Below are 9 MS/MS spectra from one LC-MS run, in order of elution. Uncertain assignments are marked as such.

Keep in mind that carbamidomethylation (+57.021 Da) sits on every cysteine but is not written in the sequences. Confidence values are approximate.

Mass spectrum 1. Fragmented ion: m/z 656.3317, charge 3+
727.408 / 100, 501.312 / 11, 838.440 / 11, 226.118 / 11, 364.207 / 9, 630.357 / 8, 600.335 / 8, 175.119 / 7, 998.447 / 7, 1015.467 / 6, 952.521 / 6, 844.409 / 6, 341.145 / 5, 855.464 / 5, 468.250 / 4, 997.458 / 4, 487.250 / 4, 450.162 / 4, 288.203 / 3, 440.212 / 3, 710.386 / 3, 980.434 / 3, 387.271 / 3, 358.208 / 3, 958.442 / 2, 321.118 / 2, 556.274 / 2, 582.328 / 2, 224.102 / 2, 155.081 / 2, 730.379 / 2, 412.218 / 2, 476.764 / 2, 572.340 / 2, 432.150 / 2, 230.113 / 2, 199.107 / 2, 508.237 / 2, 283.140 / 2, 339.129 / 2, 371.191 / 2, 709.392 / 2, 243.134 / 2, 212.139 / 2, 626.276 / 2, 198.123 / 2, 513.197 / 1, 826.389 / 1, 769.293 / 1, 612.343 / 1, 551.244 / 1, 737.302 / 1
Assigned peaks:
155.081,int GP
175.119,y(1)
198.123,int PQ-CO
212.139,b(2)-H2O
226.118,int PQ
230.113,int TQ
243.134,int EL
283.140,int GPQ
288.203,y(2)
341.145,int PEN
358.208,b(3)
364.207,y(6)^2
371.191,int QEL
387.271,y(3)
440.212,int PENV
468.250,y(8)-NH3^2
476.764,y(8)^2
487.250,b(4)
501.312,y(4)
508.237,b(9)^2
572.340,a(5)
582.328,b(5)-H2O
600.335,b(5)
612.343,y(5)-H2O
630.357,y(5)
709.392,y(6)-H2O
710.386,y(6)-NH3
727.408,y(6)
826.389,b(7)-H2O
838.440,y(7)-NH3
844.409,b(7)
855.464,y(7)
952.521,y(8)
958.442,b(8)
997.458,b(9)-H2O
998.447,b(9)-NH3
1015.467,b(9)
Best match: KTQELEDNGPQPENVLR
Confidence in the match: fair

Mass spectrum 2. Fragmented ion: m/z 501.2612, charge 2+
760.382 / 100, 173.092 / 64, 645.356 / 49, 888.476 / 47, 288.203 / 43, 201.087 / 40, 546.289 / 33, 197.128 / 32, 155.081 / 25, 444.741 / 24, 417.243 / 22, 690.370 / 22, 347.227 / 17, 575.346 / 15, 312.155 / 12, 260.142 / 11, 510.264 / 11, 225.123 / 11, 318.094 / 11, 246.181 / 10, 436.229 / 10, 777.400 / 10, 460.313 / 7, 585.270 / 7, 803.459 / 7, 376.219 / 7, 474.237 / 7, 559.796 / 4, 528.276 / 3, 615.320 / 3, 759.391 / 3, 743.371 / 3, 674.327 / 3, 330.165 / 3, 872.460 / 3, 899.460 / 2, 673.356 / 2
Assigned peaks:
197.128,a(2)
225.123,b(2)
246.181,y(2)
312.155,b(3)
318.094,int SDD
330.165,int DLT
347.227,y(3)
460.313,y(4)
575.346,y(5)
690.370,y(6)
759.391,y(7)-H2O
760.382,y(7)-NH3
777.400,y(7)
Best match: E(-h2o)LSDDLTVK
Confidence in the match: speculative

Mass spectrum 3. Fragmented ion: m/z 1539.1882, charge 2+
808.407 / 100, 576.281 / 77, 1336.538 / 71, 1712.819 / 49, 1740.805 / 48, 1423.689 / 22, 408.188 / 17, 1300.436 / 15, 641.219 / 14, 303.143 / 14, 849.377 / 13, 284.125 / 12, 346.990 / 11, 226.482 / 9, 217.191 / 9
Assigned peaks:
303.143,b(2)-NH3
408.188,y(3)
576.281,y(5)
808.407,b(6)
849.377,y(8)
1336.538,y(12)
1423.689,b(12)
1712.819,a(14)
1740.805,b(14)
Best match: YRYPLDSQATVEMWPTECEGSPACTK via the M+1 peak
Confidence in the match: tentative

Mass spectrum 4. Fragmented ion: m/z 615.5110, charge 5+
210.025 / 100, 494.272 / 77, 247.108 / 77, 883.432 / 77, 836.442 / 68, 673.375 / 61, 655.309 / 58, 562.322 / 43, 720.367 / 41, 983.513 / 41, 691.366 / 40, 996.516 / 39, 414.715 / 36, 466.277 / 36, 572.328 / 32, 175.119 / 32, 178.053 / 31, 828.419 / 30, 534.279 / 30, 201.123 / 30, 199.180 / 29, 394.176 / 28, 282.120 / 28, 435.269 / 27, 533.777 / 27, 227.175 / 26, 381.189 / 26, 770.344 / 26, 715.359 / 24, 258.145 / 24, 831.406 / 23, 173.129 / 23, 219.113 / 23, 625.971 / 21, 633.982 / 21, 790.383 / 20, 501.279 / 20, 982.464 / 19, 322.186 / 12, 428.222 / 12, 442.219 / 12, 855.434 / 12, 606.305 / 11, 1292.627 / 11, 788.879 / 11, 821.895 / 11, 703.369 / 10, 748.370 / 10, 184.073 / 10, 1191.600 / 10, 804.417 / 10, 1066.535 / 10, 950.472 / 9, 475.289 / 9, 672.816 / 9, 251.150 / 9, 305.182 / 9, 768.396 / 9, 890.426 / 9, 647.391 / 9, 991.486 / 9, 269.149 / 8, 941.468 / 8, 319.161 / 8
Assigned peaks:
201.123,y(2)-NH3
258.145,int LSG
282.120,int GSH
305.182,y(3)
381.189,b(4)
414.715,y(8)^2
442.219,b(8)^2
466.277,a(5)
475.289,y(5)
494.272,b(5)
562.322,y(6)
625.971,y(17)^3
691.366,y(7)
703.369,int PEYLLS
715.359,y(13)^2
720.367,b(7)
788.879,y(14)^2
828.419,y(8)
855.434,a(8)
883.432,b(8)
991.486,y(9)
996.516,b(9)
1191.600,y(11)
Best match: VGSHIPEYLLSGLEM(ox)HTSLYHESGLSAK via the M+2 peak
Confidence in the match: firm
Monoisotopic mass: 3070.5070 Da | Explained intensity: 39% | Residues whose order the peaks leave open: V1-H4, P6-E7, L10-S11, G12-E14, H16-T17, S18-L19, G24-L25, S26-K28

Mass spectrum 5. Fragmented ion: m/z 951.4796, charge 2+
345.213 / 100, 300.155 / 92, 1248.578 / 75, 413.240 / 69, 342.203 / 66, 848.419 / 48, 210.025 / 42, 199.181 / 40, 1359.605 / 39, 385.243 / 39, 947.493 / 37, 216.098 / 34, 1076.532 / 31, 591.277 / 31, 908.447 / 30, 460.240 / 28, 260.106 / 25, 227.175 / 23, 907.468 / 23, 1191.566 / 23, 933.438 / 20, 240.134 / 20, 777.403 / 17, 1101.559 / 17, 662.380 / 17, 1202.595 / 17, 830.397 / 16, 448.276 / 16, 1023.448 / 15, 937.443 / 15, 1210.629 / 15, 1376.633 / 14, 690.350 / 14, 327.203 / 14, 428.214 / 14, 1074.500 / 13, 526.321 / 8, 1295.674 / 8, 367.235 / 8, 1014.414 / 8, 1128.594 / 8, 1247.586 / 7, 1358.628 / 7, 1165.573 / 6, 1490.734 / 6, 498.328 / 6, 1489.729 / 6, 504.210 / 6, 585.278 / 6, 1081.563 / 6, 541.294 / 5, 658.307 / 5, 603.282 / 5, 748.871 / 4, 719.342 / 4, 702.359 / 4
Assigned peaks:
199.181,a(2)
227.175,b(2)
300.155,int LDA
327.203,y(3)-H2O
342.203,b(3)
345.213,y(3)
385.243,a(4)
413.240,b(4)
428.214,int DALQ
460.240,y(4)
498.328,a(5)
526.321,b(5)
591.277,y(5)
690.350,y(6)
830.397,y(8)-H2O
848.419,y(8)
947.493,y(9)
1076.532,y(10)
1191.566,y(11)
1248.578,y(12)
1358.628,y(13)-H2O
1359.605,y(13)-NH3
1376.633,y(13)
1489.729,y(14)
1490.734,y(14) iso1
Best match: ILDALQGN(deam)EVGTVMDPTK
Confidence in the match: firm
Monoisotopic mass: 1900.9452 Da | Precursor mass error: -0.3 ppm | Explained intensity: 66% | Residues whose order the peaks leave open: G11-T12, P16-K18

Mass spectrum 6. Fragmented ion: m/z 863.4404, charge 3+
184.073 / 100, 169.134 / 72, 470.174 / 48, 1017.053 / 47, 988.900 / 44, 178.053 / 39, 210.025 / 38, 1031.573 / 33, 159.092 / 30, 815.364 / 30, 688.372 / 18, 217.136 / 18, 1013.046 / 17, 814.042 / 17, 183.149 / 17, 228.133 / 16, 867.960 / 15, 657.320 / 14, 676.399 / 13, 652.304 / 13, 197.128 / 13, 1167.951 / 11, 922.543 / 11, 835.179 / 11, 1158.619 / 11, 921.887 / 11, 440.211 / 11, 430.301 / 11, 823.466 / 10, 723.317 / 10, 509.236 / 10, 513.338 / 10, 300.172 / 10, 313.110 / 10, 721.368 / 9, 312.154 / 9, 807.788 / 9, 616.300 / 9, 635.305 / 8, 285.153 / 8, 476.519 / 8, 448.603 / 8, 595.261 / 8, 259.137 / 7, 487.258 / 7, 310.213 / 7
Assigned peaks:
228.133,b(2)
285.153,b(3)
430.301,y(4)
513.338,y(5)-CH4SO
657.320,b(7)
676.399,y(6)
823.466,y(7)
1158.619,y(10)
Best match: VQGASVDPVDQSVFFTSFVM(ox)IGIK via the M+1 peak
Confidence in the match: good
Monoisotopic mass: 2586.3040 Da | Explained intensity: 11% | Residues whose order the peaks leave open: V1-Q2, A4-D7, P8-F14, F15-S17, V19-M20, I21-K24

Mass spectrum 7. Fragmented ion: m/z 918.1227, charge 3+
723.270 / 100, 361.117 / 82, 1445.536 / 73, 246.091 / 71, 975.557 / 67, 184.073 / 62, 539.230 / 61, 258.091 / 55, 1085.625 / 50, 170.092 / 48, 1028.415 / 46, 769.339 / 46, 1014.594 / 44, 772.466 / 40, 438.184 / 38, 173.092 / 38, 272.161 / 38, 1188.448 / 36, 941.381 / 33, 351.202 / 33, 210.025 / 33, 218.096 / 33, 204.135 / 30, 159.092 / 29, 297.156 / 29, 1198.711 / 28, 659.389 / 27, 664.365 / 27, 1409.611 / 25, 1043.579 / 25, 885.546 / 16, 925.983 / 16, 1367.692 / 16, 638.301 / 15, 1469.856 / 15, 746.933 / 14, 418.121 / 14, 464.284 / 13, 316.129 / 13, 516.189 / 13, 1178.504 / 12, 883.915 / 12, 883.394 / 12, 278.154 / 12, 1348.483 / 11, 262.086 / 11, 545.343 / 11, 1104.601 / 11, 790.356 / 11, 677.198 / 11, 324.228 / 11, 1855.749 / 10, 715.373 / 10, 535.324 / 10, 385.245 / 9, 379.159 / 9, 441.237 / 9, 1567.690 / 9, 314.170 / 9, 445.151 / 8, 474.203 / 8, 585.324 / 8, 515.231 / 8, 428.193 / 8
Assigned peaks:
159.092,immonium W
204.135,y(2)
218.096,a(2)
246.091,b(2)
314.170,int IEA
351.202,y(3)
361.117,b(3)
441.237,int EPTI
464.284,y(4)
474.203,b(4)
535.324,y(5)
664.365,y(6)
925.983,y(17)^2
975.557,y(9)
1104.601,y(10)
Best match: NMDIWEIGIEGKDFEPTIEALFGK
Confidence in the match: good
Monoisotopic mass: 2751.3466 Da | Precursor mass error: -0.1 ppm | Explained intensity: 26% | Residues whose order the peaks leave open: N1-M2, W5-I7, G8-F14, P16-I18, G23-K24

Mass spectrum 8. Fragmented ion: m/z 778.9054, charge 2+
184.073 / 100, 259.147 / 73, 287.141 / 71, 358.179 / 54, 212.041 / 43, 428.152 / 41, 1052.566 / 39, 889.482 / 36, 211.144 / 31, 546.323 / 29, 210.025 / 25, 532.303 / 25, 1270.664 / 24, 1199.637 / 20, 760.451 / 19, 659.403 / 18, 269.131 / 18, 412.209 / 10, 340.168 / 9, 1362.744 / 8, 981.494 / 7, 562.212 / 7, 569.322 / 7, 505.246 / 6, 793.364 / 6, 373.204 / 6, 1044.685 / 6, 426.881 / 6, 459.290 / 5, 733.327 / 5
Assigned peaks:
259.147,a(2)
269.131,b(2)-H2O
287.141,b(2)
340.168,b(3)-H2O
358.179,b(3)
459.290,y(4)
505.246,b(4)
546.323,y(5)
659.403,y(6)
760.451,y(7)
889.482,y(8)
1052.566,y(9)
1199.637,y(10)
1270.664,y(11)
Best match: (ac)-LMAFYETISQAIK
Confidence in the match: fair

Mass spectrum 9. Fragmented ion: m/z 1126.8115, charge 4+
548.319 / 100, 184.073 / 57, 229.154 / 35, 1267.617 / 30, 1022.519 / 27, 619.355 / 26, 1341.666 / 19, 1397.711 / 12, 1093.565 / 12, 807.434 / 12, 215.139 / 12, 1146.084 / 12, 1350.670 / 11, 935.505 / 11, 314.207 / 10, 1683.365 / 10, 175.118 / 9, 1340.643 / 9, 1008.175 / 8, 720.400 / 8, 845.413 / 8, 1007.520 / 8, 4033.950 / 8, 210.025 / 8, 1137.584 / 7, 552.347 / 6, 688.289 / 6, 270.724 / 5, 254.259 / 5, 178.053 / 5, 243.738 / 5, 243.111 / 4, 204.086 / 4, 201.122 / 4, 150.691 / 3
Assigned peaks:
175.118,y(1)
548.319,y(4)
619.355,y(5)
720.400,y(6)
807.434,y(7)
845.413,b(22)^3
935.505,y(8)
1022.519,y(9)
1093.565,y(10)
1146.084,b(20)^2
1267.617,b(22)^2
1350.670,y(12)
1397.711,b(24)^2
4033.950,b(36)-H2O
Best match: VN(deam)NDLKELVDIFQSHFYGGLNEFINLMEQASQSTAPYIR via the M+2 peak
Confidence in the match: speculative
Alternatives: VNN(deam)DLKELVDIFQSHFYGGLNEFINLMEQASQSTAPYIR via the M+2 peak (speculative); VNNDLKELVDIFQSHFYGGLNEFINLMEQASQSTAPYIR via the M+3 peak (speculative); VNNDLKELVDIFQSHFYGGLN(deam)EFINLMEQASQSTAPYIR via the M+2 peak (speculative)
Deamidation and a 13C precursor both add about 1 Da.

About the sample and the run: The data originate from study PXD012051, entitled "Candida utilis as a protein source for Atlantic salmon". Derived from Salmo salar. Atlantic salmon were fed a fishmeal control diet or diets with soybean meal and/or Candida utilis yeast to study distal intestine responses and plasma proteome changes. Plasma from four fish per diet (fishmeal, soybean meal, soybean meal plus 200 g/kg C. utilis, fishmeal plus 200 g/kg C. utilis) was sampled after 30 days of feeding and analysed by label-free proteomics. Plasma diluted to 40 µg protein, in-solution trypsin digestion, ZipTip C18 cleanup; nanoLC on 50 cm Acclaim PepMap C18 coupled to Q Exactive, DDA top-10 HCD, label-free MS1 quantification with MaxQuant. Recorded for this sample: material: blood plasma. The proteins had been digested by trypsin. Spectra from Q Exactive.